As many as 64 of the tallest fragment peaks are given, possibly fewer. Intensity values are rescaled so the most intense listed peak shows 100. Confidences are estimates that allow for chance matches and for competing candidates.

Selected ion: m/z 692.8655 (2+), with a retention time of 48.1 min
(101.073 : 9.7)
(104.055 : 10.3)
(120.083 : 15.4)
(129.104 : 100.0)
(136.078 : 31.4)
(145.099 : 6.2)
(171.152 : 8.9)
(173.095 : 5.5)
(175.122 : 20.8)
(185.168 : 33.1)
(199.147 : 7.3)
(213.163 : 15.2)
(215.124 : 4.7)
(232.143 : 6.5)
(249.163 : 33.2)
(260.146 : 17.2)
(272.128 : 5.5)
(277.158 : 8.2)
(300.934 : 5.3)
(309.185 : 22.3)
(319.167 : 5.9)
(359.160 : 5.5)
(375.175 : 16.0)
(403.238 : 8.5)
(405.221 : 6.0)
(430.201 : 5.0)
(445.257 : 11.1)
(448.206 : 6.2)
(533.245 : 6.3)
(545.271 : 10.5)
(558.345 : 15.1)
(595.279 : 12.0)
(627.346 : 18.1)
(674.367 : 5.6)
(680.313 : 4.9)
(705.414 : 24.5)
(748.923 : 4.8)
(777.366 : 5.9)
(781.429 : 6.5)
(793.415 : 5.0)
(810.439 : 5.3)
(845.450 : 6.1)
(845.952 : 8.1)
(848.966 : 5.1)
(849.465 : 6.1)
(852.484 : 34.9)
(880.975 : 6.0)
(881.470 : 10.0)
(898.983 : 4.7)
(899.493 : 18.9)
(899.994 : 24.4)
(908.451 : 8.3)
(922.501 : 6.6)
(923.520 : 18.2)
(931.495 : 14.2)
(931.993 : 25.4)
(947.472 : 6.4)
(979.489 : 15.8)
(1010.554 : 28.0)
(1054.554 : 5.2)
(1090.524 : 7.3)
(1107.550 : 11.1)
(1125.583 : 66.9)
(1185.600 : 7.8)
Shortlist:
#1 MKDSAFFINVGR 0.99
Mods: none
Formula: C62H97N17O17S
Mass error: +14.1 ppm
Bond coverage: 10 of 11
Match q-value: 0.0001
Peak assignments: 1125.583 (y10), 852.484 (y7), 1010.554 (y9), 705.414 (y6), 175.122 (y1), 923.520 (y8), 627.346 (y11++), 260.146 (b2), 375.175 (b3), 120.083 (imm(F)), 558.345 (y5), 445.257 (y4), 104.055 (imm(M)), 232.143 (y2), 533.245 (b5), 680.313 (b6)
Likely co-fragmented peptide: YLQADVVFEGDK, charge 2, m/z 692.35; its peaks: 277.158 (b2), 319.167 (y3), 405.221 (b3), 448.206 (y4), 595.279 (y5), 793.415 (y7), 908.451 (y8), 979.489 (y9), 1107.550 (y10)

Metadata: Conditions of this sample: material: bacterial cells; medium: meat simulation medium; time: exponential growth phase. Digestion protease: trypsin. Instrument and fragmentation method: Q Exactive HF-X, HCD.